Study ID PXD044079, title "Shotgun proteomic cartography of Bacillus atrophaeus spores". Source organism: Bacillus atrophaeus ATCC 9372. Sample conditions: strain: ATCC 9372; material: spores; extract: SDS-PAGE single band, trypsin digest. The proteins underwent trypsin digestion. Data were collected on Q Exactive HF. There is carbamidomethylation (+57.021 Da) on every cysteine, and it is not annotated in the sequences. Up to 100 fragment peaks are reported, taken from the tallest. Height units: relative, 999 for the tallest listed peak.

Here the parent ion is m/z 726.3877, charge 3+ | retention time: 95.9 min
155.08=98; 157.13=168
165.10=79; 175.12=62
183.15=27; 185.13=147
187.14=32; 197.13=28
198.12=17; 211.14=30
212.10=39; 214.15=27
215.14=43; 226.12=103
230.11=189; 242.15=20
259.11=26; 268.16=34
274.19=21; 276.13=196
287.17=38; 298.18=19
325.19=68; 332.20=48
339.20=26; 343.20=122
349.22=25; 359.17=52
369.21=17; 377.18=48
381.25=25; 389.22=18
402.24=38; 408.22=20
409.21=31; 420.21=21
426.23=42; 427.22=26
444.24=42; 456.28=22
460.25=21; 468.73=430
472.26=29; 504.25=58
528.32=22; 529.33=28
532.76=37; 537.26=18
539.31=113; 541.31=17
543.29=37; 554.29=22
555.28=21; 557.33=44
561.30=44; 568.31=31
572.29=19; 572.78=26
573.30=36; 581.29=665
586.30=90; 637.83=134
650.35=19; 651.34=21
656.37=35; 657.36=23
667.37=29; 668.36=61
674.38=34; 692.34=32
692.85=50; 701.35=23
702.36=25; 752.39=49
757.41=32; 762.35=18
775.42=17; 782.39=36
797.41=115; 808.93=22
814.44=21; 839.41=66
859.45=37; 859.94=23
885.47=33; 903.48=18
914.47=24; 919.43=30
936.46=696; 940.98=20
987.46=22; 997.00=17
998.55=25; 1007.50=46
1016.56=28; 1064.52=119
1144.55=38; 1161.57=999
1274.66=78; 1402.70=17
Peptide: ALFQTLTQLPGAPGNEHQVR
Match confidence: very high, 99%
Mods: none
Calculated mass: 2176.1389 Da
Intensity explained: 83%
Measured neutral mass: 2176.141 Da
Order taken from the database: A1-L2, N15-E16
What each peak is:
y1 +R: 175.12
y2 +V: 274.19
y3 +Q: 402.24
y4 +H: 539.31
y6 +NE: 782.39
y7 +G: 839.41
y7++: 420.21
y8 +P: 936.46
y8++: 468.73
y9 +A: 1007.50
y9++: 504.25
y10 +G: 1064.52
y10++: 532.76
y11 +P: 1161.57
y11++: 581.29
y12 +L: 1274.66
y12++: 637.83
y13 +Q: 1402.70
y14++ +T: 752.39
y15++ +L: 808.93
y16++ +T: 859.45
y18++ +FQ: 997.00
b2 +AL: 185.13
b3 +F: 332.20
b4 +Q: 460.25
b5 +T: 561.30
b6 +L: 674.38
b7 +T: 775.42
b8 +Q: 903.48
b9 +L: 1016.56
y8-NH3: 919.43
y11-NH3: 1144.55
y11-H2O++: 572.29
y11-NH3++: 572.78
y13-H2O++: 692.85
y17-H2O++: 914.47
b5-H2O: 543.29
b6-H2O: 656.37
b6-NH3: 657.36
b7-H2O: 757.41
b8-H2O: 885.47
b9-H2O: 998.55
a2: 157.13
internal-PG: 155.08
internal-LP-CO: 183.15
internal-TL-CO: 187.14
internal-TL-H2O: 197.13
internal-LP: 211.14
internal-QT-H2O: 212.10
internal-QL-CO: 214.15
internal-TL: 215.14
internal-PGA: 226.12
internal-QT: 230.11
internal-QL: 242.15
internal-LPG: 268.16
internal-FQ: 276.13
internal-QTL-H2O: 325.19
internal-QLP: 339.20
internal-QTL: 343.20
internal-FQT: 377.18
internal-LFQ: 389.22
internal-QTLT: 444.24
internal-LTQL: 456.28